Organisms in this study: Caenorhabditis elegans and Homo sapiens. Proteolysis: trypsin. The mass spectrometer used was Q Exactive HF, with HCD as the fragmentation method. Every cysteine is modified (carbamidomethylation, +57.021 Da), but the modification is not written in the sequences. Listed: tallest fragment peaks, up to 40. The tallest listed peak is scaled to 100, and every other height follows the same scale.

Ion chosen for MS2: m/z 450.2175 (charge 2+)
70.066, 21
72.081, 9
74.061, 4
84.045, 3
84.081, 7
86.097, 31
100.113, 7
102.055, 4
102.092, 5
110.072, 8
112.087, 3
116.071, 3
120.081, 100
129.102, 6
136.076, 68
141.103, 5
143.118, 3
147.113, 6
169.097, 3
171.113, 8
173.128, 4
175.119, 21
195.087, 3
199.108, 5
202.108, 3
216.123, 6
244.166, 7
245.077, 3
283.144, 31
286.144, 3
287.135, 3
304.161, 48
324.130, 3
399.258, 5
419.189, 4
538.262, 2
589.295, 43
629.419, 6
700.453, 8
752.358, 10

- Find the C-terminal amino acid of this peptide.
  The residue is arginine (R).

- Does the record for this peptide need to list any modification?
  None to report.

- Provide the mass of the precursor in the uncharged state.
  898.420 Da, which is the difference m/z − 1.00728 multiplied by 2.

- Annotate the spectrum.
  175.119 is y1 +R; 304.161 is y2 +E; 419.189 is y3 +D; 589.295 is y5 +GL; 752.358 is y6 +Y; 287.135 is y2-NH3; 286.144 is y5-H2O++; 283.144 is a2; 143.118 is int(GL-CO); 171.113 is int(GL); 245.077 is int(DE); 84.045 is immonium E-H2O; 86.097 is immonium L/I; 102.055 is immonium E; 112.087 is immonium R-NH3; 120.081 is immonium F; 136.076 is immonium Y

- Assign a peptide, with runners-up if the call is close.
  #1 FYGLDER [near certain]

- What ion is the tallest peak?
  The peak at m/z 120.081 belongs to immonium F, i.e. the immonium ion of phenylalanine.